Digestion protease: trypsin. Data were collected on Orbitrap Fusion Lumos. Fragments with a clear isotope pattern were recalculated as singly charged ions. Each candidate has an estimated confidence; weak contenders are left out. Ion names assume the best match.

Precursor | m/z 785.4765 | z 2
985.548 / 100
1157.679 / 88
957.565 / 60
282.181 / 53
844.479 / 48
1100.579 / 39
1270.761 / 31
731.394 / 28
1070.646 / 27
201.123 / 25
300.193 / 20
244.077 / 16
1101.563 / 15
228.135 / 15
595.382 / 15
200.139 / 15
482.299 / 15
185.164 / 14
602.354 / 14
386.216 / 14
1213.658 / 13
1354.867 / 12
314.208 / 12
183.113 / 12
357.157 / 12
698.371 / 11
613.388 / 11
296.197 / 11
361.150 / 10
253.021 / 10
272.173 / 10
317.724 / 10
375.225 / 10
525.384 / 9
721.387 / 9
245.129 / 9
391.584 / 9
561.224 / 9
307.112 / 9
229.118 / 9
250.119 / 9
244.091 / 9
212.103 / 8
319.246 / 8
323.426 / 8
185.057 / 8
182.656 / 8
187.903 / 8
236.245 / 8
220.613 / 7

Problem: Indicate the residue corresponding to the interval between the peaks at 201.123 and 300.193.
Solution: The distance between the peaks is 99.070, which fits the residue mass of valine (V), 99.068.

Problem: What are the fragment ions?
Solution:
375.23,y3
602.35,y5
731.39,y6
844.48,y7
957.57,y8
1070.65,y9
1157.68,y10
1270.76,y11
201.12,b2
300.19,b3
613.39,b6
183.11,b2-H2O
282.18,b3-H2O
482.30,b5-H2O
595.38,b6-H2O
200.14,internal NI-CO
228.14,internal NI
229.12,internal ID
244.09,internal EN
296.20,internal ISL-H2O
314.21,internal ISL

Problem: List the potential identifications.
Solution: LSVISLIIENIDLK - 0.99

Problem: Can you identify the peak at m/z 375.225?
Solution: For m/z 375.225, the assignment is y3: the last 3 residues (DLK), charge 1+.

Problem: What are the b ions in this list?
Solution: b2, b3 and b6.